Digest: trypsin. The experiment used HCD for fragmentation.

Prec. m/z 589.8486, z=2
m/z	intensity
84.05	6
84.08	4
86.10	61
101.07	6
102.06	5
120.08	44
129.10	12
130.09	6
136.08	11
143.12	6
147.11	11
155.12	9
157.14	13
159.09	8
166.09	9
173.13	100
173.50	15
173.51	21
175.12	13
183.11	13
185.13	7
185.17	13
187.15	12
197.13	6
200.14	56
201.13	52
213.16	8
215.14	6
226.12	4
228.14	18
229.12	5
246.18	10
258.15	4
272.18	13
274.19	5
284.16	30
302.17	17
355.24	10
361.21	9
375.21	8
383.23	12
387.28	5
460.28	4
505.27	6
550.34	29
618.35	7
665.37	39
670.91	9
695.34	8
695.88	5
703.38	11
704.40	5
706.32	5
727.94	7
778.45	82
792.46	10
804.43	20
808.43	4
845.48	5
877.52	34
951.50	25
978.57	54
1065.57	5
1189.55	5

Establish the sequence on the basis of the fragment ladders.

From precursor m/z 589.8486 and charge 2+, the neutral mass comes to 1177.683 Da.

In the y series, reading runs from the C-terminus and begins at water plus a proton (19.018):
y1 175.12: +156.10 = R
y2 274.19: +99.07 = V
y3 387.28: +113.09 = L/I
y4 550.34: +163.06 = Y
y5 665.37: +115.03 = D
y6 778.45: +113.08 = L/I
y7 877.52: +99.07 = V
y8 978.57: +101.05 = T
From the last y ion to the intact peptide (MH+): 200.12 = possibly L/I + S, or T + V

b series, read from the N-terminus, beginning at a proton (1.007):
b2 201.13: +200.12 = possibly L/I + S, or T + V
b3 302.17: +101.04 = T

From these steps alone: <200.12>TVLDYLVR. Mass does not tell L from I, so L stands for either.

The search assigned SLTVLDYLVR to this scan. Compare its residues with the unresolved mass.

200.12 Da is SL, whose residues add up to 200.116.
The peptide's calculated mass is 1177.671 Da.

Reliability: almost certain
Ion assignments: 175.12 = y1 +R; 274.19 = y2 +V; 387.28 = y3 +L; 550.34 = y4 +Y; 665.37 = y5 +D; 778.45 = y6 +L; 877.52 = y7 +V; 978.57 = y8 +T; 201.13 = b2 +SL; 302.17 = b3 +T; 183.11 = b2-H2O; 284.16 = b3-H2O; 383.23 = b4-H2O; 173.13 = a2; 185.17 = int VL-CO; 187.15 = int LT-CO; 197.13 = int LT-H2O; 213.16 = int VL; 215.14 = int LT; 229.12 = int LD; 505.27 = int LDYL; 86.10 = immonium L/I; 136.08 = immonium Y